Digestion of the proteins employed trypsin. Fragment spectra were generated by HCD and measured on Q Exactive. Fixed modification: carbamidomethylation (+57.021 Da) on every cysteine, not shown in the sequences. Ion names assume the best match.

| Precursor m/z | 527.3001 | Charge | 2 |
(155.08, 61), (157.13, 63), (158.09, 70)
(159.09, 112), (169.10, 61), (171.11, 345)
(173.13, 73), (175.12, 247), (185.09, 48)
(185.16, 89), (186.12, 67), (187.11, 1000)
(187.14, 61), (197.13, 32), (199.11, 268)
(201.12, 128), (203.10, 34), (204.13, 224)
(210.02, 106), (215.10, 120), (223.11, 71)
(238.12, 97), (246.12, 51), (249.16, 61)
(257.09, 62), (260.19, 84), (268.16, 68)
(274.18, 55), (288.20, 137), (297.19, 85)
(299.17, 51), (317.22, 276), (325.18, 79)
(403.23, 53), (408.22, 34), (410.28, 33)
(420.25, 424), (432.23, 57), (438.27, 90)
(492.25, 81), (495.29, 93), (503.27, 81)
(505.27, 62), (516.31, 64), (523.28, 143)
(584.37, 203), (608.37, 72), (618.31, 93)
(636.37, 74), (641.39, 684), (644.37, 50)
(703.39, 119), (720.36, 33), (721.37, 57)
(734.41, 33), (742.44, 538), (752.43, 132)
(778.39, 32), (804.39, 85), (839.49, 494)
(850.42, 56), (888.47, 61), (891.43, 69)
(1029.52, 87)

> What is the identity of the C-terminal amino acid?
It is lysine (K).

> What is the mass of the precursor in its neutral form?
M = (m/z − 1.00728) × 2 = 1052.586 Da.

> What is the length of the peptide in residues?
11 amino acid residues.

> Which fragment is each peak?
m/z 155.08: internal-GP
m/z 171.11: internal-GI
m/z 186.12: y2-H2O
m/z 187.11: a2
m/z 197.13: internal-VP
m/z 199.11: internal-PT
m/z 204.13: y2
m/z 215.10: b2
m/z 268.16: internal-PGI
m/z 317.22: y3
m/z 325.18: internal-GPGI
m/z 420.25: y9++
m/z 438.27: internal-PGILG
m/z 523.28: internal-PTGPGI
m/z 584.37: y6
m/z 641.39: y7
m/z 742.44: y8
m/z 839.49: y9

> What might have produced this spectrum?
DVPTGPGILGK, 0.99

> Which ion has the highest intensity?
Assignment for m/z 187.11: a2, i.e. the first 2 residues (DV), charge 1+, minus CO.

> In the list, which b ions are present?
b2.